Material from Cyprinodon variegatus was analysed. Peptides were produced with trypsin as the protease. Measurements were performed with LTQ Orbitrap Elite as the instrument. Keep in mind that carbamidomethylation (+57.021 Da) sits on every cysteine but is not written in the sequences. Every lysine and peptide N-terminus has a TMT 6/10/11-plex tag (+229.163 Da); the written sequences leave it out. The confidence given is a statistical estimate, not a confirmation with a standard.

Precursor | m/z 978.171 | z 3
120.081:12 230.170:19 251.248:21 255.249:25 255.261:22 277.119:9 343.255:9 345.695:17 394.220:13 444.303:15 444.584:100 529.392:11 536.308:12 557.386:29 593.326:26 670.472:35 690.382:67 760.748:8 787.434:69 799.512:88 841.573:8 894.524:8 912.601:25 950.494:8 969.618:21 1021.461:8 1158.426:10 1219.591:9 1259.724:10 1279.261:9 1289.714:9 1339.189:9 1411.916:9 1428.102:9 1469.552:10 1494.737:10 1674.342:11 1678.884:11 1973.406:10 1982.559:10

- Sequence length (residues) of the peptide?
  Peptide length = 22 residues.

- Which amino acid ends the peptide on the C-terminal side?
  Lysine, symbol K.

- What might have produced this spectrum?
  * LTILEIGCGTGTNFEFYPPGCK (confidence 99%)

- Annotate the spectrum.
  imm F (120.081) | whole tag (230.170) | internal FE (277.119) | b1+ (343.255) | y4++ (345.695) | y5++ (394.220) | b2+ (444.303) | a3+ (529.392) | y2+ (536.308) | b3+ (557.386) | y3+ (593.326) | b4+ (670.472) | y4+ (690.382) | y5+ (787.434) | b5+ (799.512) | b6+ (912.601) | y6+ (950.494) | b7+ (969.618)

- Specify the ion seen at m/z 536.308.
  What appears at m/z 536.308 is y2+, namely the last 2 residues (CK), charge 1+.